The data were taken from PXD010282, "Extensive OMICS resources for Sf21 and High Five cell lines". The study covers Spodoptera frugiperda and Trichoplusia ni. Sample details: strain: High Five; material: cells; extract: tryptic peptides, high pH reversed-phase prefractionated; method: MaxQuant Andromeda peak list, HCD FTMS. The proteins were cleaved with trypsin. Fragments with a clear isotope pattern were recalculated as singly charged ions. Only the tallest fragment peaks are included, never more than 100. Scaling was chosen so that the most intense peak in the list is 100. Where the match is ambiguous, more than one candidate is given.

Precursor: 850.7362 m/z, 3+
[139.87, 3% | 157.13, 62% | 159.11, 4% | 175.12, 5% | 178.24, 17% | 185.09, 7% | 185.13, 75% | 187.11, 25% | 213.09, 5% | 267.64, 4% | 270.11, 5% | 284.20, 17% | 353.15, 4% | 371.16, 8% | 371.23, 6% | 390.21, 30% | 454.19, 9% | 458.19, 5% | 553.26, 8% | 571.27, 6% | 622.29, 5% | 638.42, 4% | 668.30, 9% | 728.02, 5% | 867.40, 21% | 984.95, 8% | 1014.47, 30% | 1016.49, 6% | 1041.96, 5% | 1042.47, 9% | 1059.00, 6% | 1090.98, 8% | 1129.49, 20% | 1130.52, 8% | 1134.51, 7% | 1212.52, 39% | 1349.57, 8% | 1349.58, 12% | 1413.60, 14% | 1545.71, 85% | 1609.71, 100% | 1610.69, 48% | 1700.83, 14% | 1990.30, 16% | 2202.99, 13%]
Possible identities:
1. AIVSPDGTTVPVHM[Oxidation]DFAQYDSQR - 99%
Mods: oxidation on M14 | Monoisotopic mass: 2549.1857 Da | Matched intensity: 73% | Bond coverage: 11 of 22 | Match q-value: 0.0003 | Protein's organism: Trichoplusia ni | Order taken from the database: A1-I2, D6-V10, P11-M14, A17-Q18, Y19-D20, S21-Q22
Peak assignments: a2 157.13 | VS-CO internal 159.11 | y1 175.12 | SP internal 185.09 | b2 185.13 | VS internal 187.11 | PD internal 213.09 | PDG internal 270.11 | b3 284.20 | PDGT internal 371.16 | b4 371.23 | y3 390.21 | PDGTTV internal 571.27 | y5 668.30 | y7 867.40 | y8 1014.47 | y18(2+) 1041.96 | y9 1129.49 | y10-CH4SO 1212.52 | y11-CH4SO 1349.58 | y13-CH4SO 1545.71 | y13 1609.71 | y20-CH4SO 2202.99